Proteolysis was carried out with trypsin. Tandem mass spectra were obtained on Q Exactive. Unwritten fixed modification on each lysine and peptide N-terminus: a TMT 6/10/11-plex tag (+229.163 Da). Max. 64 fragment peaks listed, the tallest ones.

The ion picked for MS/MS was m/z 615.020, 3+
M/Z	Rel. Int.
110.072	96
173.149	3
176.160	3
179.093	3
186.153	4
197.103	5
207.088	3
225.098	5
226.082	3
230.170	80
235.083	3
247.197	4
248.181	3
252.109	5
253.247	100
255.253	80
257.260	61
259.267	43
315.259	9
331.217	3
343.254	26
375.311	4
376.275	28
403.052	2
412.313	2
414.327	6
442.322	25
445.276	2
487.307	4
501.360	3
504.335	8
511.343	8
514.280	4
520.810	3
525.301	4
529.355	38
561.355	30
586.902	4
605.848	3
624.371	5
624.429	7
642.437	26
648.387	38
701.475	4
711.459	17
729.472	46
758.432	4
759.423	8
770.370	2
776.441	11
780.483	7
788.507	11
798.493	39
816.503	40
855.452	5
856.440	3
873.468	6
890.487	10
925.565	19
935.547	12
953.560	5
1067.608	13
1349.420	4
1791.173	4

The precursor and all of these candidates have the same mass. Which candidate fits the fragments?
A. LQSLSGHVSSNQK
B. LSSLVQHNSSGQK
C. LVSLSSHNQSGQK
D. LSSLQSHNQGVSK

C, namely LVSLSSHNQSGQK. b and y ion matches: 3 for A, 6 for B, 15 for C and 2 for D.

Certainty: 99%
Assignments:
110.072 → imm. H
197.103 → internal-SH-CO
207.088 → internal-SH-H2O
225.098 → internal-SH
230.170 → tag ion
252.109 → internal-HN
315.259 → a1
343.254 → b1
376.275 → y1
414.327 → a2
442.322 → b2
487.307 → y2-NH3
501.360 → a3
504.335 → y2
511.343 → b3-H2O
514.280 → y7 2+
525.301 → b8-H2O 2+
529.355 → b3
561.355 → y3
624.429 → b4-H2O
642.437 → b4
648.387 → y4
701.475 → a5
711.459 → b5-H2O
729.472 → b5
758.432 → y5-H2O
759.423 → y5-NH3
776.441 → y5
788.507 → a6
798.493 → b6-H2O
816.503 → b6
873.468 → y6-NH3
890.487 → y6
925.565 → a7
935.547 → b7-H2O
953.560 → b7
1067.608 → b8